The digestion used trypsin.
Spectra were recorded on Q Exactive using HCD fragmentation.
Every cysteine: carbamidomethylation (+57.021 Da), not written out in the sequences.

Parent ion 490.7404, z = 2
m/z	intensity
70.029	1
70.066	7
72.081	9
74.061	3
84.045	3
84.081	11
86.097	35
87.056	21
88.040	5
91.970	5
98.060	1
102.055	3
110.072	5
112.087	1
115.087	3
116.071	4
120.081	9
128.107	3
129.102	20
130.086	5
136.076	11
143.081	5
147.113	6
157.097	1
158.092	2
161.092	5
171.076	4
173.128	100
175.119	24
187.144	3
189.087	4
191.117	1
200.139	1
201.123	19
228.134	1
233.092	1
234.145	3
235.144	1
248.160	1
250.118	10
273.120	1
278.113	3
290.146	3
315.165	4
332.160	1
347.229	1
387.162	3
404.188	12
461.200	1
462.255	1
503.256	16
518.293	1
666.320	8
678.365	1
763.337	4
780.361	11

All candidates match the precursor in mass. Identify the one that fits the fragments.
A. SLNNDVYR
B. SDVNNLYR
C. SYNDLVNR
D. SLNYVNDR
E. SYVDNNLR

Answer: D
Matching b and y ions: 5 for A, 1 for B, 1 for C, 8 for D and 1 for E.

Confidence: 0.90
Fragment assignments:
ion	m/z
a2	173.128
immonium L/I	86.097
y1	175.119
immonium N	87.056
b2	201.123
y4	503.256
y3	404.188
y6	780.361
immonium Y	136.076
int(NY-28)	250.118
immonium V	72.081
y5	666.320
immonium D	88.040
b3	315.165
y6-17	763.337
int(NY)	278.113
y3-17	387.162
y2	290.146
y1-17	158.092
int(LN-28)	200.139
immonium R-17	112.087
int(LN)	228.134
b4-17	461.200
y2-17	273.120